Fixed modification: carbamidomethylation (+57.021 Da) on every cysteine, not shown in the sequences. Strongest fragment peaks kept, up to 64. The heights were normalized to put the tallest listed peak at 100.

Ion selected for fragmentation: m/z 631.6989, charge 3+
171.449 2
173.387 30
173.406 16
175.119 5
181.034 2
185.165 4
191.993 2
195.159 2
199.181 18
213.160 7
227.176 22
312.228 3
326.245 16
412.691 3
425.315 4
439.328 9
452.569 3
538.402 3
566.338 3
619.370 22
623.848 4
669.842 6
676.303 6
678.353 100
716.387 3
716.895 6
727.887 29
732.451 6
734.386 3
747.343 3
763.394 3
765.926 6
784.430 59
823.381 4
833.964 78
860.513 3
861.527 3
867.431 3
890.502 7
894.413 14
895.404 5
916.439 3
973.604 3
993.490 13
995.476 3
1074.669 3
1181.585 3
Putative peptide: LLVLVPGDRVELGIEDR
Estimated probability: 0.90
Modified residues: none
Calculated mass: 1892.0731 Da
Mass error: +0.9 ppm
Matched intensity: 67%
Bond coverage: 6 of 16
Residues the ladder does not order: P6-D16
Explained peaks: y1 at 175.119, internal LV-CO at 185.165, a2 at 199.181, internal LV at 213.160, b2 at 227.176, internal VLV at 312.228, b3 at 326.245, internal LVLV at 425.315, b4 at 439.328, b5 at 538.402, y12-NH3²⁺ at 669.842, y12²⁺ at 678.353, y13²⁺ at 727.887, y14²⁺ at 784.430, y15²⁺ at 833.964, y16²⁺ at 890.502

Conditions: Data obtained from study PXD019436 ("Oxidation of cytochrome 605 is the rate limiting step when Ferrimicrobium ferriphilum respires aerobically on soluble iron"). Sample source (organism): Ferrimicrobium acidiphilum DSM 19497. The sample: run type: fraction series; strain: DSM 19497; material: cells; fraction: basic reverse phase fraction 01. Enzyme: trypsin. Instrument = Orbitrap Fusion; fragmentation = HCD.